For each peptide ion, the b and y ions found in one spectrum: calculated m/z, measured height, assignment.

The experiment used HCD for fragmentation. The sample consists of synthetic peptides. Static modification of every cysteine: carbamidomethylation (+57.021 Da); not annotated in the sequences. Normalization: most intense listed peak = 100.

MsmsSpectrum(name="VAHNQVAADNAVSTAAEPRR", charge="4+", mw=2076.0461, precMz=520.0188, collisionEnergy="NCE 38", x=[171.113, 175.119, 214.640, 275.640, 308.172, 314.680, 325.174, 350.198, 400.722, 422.215, 428.273, 444.238, 453.725, 493.773, 510.746, 529.291, 546.265, 550.273, 557.315, 586.313, 628.353, 636.321, 643.826, 649.342, 679.345, 699.390, 714.863, 720.379, 791.416, 800.437, 825.398, 828.427, 887.469, 906.443], intensity=[15, 35, 12, 8, 13, 3, 4, 12, 20, 13, 32, 100, 3, 71, 8, 35, 5, 68, 3, 50, 8, 6, 26, 33, 35, 9, 29, 19, 5, 4, 5, 5, 12, 6], label=["b_2", "y_1", "y_3^2", "b_5^2", "b_3", "y_5^2", "b_6^2", "y_6^2", "y_7^2", "b_4", "y_3", "y_8^2", "b_9^2", "y_9^2", "b_10^2", "y_10^2", "b_11^2", "b_5", "y_4", "y_11^2", "y_5", "y_18^3", "y_12^2", "b_6", "y_13^2", "y_6", "y_14^2", "b_7", "b_8", "y_7", "b_17^2", "y_16^2", "y_8", "b_9"])

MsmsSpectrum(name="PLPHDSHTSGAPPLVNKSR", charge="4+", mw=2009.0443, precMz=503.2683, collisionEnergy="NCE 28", x=[175.119, 211.144, 252.648, 262.151, 302.182, 308.197, 367.509, 390.246, 392.690, 399.860, 407.251, 409.567, 432.211, 443.214, 455.253, 455.777, 484.264, 486.730, 491.296, 502.928, 504.289, 515.241, 519.806, 522.606, 550.760, 560.283, 563.322, 568.292, 599.286, 600.643, 603.357, 613.846, 638.338, 647.812, 704.354, 716.441, 725.892, 783.405, 813.494, 851.935, 910.547, 1038.605, 1100.512, 1125.637], intensity=[1, 24, 2, 2, 2, 1, 1, 2, 2, 3, 2, 1, 1, 2, 1, 50, 6, 1, 1, 9, 15, 1, 4, 2, 20, 3, 8, 10, 7, 100, 13, 4, 3, 2, 5, 3, 1, 4, 11, 1, 7, 1, 1, 1], label=["y_1", "b_2", "y_4^2", "y_2", "y_5^2", "b_3", "b_11^3", "y_3", "b_7^2", "b_12^3", "y_7^2", "y_12^3", "b_13^3", "b_8^2", "y_13^3", "y_8^2", "y_14^3", "b_9^2", "y_9^2", "b_15^3", "y_4", "b_10^2", "y_10^2", "y_15^3", "b_11^2", "b_5", "y_11^2", "y_16^3", "b_12^2", "y_17^3", "y_5", "y_12^2", "y_18^3", "b_13^2", "b_14^2", "y_6", "y_14^2", "y_15^2", "y_7", "y_16^2", "y_8", "y_10", "b_11", "y_11"])

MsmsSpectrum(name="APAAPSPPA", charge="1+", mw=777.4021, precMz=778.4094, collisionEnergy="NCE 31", x=[169.097, 187.108, 240.134, 284.160, 311.171, 371.193, 408.224, 468.245, 495.256, 539.282, 592.309, 707.372], intensity=[4, 9, 15, 100, 16, 5, 4, 20, 14, 6, 2, 2], label=["b_2", "y_2", "b_3", "y_3", "b_4", "y_4", "b_5", "y_5", "b_6", "y_6", "b_7", "y_8"])

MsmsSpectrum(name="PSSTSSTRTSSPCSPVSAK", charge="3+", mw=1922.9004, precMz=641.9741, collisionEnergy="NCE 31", x=[147.113, 185.092, 218.150, 272.124, 305.182, 373.172, 402.696, 404.250, 423.213, 453.220, 466.729, 496.736, 501.303, 540.252, 588.335, 638.819, 668.794, 689.343, 712.310, 732.859, 748.366, 760.836, 776.375, 810.370, 826.899, 845.419, 853.886, 870.415, 905.432, 913.931, 932.451, 992.464, 1019.483, 1079.496, 1120.530, 1423.612], intensity=[6, 19, 5, 3, 11, 2, 1, 1, 7, 1, 1, 2, 8, 3, 3, 1, 2, 4, 5, 10, 2, 1, 23, 2, 21, 10, 1, 78, 9, 100, 2, 1, 1, 3, 1, 1], label=["y_1", "b_2", "y_2", "b_3", "y_3", "b_4", "b_8^2", "y_4", "y_8^2", "b_9^2", "y_9^2", "b_10^2", "y_5", "b_11^2", "y_6", "y_12^2", "b_13^2", "y_13^2", "b_14^2", "y_14^2", "y_7", "b_15^2", "y_15^2", "b_16^2", "y_16^2", "y_8", "b_17^2", "y_17^2", "b_9", "y_18^2", "y_9", "b_10", "y_10", "b_11", "y_11", "b_14"])

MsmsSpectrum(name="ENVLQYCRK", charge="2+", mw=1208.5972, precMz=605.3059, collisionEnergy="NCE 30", x=[147.113, 244.093, 303.214, 343.161, 377.687, 434.229, 456.245, 463.245, 483.763, 540.785, 584.304, 626.308, 754.366, 867.451, 966.519, 1063.499], intensity=[1, 78, 9, 52, 5, 24, 7, 18, 27, 15, 1, 64, 100, 99, 26, 5], label=["y_1", "b_2", "y_2", "b_3", "y_5^2", "y_6^2", "b_4", "y_3", "y_7^2", "y_8^2", "b_5", "y_4", "y_5", "y_6", "y_7", "b_8"])

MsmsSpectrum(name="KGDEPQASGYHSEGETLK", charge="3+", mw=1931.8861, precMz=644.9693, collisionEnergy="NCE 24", x=[147.113, 260.197, 430.193, 450.725, 532.256, 560.767, 585.762, 604.283, 629.278, 655.305, 693.800, 752.357, 763.383, 786.832, 816.879, 837.356, 874.392, 893.898, 900.442, 902.903, 1033.458, 1063.505], intensity=[48, 16, 23, 37, 16, 16, 49, 25, 19, 11, 10, 87, 50, 25, 12, 27, 13, 21, 22, 100, 29, 55], label=["y_1", "y_2", "b_4", "y_8^2", "y_9^2", "y_10^2", "b_11^2", "y_11^2", "b_12^2", "b_6", "b_13^2", "y_14^2", "y_7", "b_15^2", "y_15^2", "b_16^2", "y_16^2", "b_17^2", "y_8", "y_17^2", "b_10", "y_9"])

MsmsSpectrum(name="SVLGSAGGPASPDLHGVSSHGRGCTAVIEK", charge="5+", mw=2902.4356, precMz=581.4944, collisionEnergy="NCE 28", x=[147.113, 187.108, 276.155, 300.192, 357.213, 389.239, 519.932, 565.618, 603.313, 624.306, 629.325, 641.655, 657.833, 674.006, 676.340, 701.349, 702.349, 703.016, 726.696, 750.883, 751.884, 759.046, 778.054, 779.394, 782.373, 797.061, 820.740, 847.923, 849.750, 904.465, 1010.505, 1054.021, 1089.540], intensity=[33, 74, 21, 8, 7, 13, 6, 11, 42, 6, 11, 8, 10, 100, 12, 20, 13, 56, 38, 9, 6, 58, 30, 77, 8, 33, 9, 23, 6, 10, 38, 16, 7], label=["y_1", "b_2", "y_2", "b_3", "b_4", "y_3", "y_15^3", "y_16^3", "y_17^3", "b_21^3", "b_8", "y_18^3", "y_12^2", "y_19^3", "b_22^3", "y_13^2", "b_16^2", "y_20^3", "y_21^3", "y_14^2", "b_17^2", "y_22^3", "y_23^3", "y_15^2", "b_25^3", "y_24^3", "y_25^3", "y_16^2", "y_26^3", "y_17^2", "y_19^2", "y_20^2", "y_21^2"])